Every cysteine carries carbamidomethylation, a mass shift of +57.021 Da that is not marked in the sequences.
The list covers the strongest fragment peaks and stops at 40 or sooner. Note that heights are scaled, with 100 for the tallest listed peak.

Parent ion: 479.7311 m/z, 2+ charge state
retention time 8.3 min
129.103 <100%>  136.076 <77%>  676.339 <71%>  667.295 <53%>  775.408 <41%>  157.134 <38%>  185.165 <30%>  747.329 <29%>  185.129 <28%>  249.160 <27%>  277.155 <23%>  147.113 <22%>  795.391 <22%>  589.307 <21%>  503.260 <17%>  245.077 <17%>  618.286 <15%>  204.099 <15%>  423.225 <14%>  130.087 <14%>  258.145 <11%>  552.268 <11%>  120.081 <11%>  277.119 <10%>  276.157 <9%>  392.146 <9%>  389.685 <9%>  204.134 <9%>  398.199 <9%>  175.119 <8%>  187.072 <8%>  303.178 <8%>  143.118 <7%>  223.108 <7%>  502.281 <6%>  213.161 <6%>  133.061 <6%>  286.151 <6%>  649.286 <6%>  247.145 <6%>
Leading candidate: YKDEFEK, probability 99%
Modified residues: none
Calculated monoisotopic mass: 957.4444 Da
Error: +3.4 ppm
Share of listed intensity explained: 45%
Backbone bonds with an ion: 6 of 6
Assigned peaks:
m/z 129.103: y1-H2O
m/z 136.076: imm(Y)
m/z 667.295: y5
m/z 147.113: y1
m/z 795.391: y6
m/z 423.225: y3
m/z 130.087: y1-NH3
m/z 258.145: y2-H2O
m/z 552.268: y4
m/z 120.081: imm(F)
m/z 276.157: y2
m/z 392.146: int. DEF
m/z 389.685: y6-NH3^2
m/z 398.199: y6^2
m/z 649.286: y5-H2O

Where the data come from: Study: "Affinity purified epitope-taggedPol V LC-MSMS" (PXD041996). Sample origin: Arabidopsis thaliana. Sample conditions: strain: T87 cell line; material: cultured cells; genotype: stably expressing 3xFLAG-10xHis-NRPE1 and GFP; extract: anti-FLAG affinity purified Pol V complex; medium: JPL3 medium. The protease here was trypsin. MS instrument: Q Exactive | fragmentation: HCD.